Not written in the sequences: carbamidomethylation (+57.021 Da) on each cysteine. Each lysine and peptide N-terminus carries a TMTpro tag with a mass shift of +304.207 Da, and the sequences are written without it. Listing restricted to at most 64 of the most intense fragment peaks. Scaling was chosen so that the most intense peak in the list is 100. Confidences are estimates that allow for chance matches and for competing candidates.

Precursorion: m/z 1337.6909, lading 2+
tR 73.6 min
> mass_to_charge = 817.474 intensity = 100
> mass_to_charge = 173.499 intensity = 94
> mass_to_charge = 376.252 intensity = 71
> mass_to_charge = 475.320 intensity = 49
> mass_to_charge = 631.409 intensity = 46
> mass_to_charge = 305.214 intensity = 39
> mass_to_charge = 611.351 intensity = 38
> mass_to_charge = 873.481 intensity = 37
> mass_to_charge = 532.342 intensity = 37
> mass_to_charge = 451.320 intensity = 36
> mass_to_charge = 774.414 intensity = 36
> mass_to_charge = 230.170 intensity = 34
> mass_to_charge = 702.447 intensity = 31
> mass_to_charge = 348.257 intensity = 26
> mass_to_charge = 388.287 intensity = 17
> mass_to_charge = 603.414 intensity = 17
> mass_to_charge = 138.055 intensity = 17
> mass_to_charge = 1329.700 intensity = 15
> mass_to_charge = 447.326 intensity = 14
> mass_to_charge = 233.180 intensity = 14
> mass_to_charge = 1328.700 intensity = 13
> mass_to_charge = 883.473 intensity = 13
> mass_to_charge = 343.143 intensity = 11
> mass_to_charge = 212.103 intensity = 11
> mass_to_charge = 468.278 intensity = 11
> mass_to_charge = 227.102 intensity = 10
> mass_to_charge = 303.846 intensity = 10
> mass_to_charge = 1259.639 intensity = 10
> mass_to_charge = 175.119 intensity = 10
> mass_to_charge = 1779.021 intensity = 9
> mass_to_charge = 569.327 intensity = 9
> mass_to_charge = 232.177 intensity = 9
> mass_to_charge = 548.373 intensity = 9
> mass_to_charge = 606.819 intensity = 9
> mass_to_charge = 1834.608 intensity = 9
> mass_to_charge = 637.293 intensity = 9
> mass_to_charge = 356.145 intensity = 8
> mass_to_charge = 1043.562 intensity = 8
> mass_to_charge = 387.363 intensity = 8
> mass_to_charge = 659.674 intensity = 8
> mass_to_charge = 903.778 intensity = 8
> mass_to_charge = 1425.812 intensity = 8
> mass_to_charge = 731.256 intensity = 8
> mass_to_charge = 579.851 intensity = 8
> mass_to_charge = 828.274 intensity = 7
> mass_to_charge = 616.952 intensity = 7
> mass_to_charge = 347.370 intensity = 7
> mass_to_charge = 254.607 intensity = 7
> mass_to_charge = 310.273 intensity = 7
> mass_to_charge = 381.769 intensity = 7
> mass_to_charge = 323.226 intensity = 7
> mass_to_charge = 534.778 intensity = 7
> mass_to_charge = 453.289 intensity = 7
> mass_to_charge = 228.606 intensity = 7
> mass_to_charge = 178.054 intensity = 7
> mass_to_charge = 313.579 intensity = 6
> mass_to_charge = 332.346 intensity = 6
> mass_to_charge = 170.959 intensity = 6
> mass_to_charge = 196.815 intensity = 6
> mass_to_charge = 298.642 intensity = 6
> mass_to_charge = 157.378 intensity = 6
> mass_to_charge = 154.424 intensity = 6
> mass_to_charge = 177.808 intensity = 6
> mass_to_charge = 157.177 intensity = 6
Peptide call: AVGVADPEESSPNMIVYCK
ID confidence: 0.99
Molecular formula: C104[13C]14H190N24[15N]4O37S2
Explained intensity: 59%
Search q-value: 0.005
Observed mass: 2673.367 Da
Identified fragments:
  212.103 internal PN
  227.102 internal PE
  305.214 tag ion
  343.143 internal PNM
  348.257 a1
  356.145 internal PEE
  376.252 b1
  447.326 a2
  451.320 y1
  475.320 b2
  532.342 b3
  603.414 a4
  611.351 y2
  631.409 b4
  702.447 b5
  774.414 y3
  817.474 b6
  873.481 y4
  1043.562 b8
  1259.639 b10
  1328.700 y8
  1329.700 y8 iso1

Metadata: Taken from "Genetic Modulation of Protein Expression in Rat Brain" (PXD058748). Origin (species): Rattus norvegicus. Protein cleavage by trypsin. Spectra were recorded on Orbitrap Fusion using HCD fragmentation.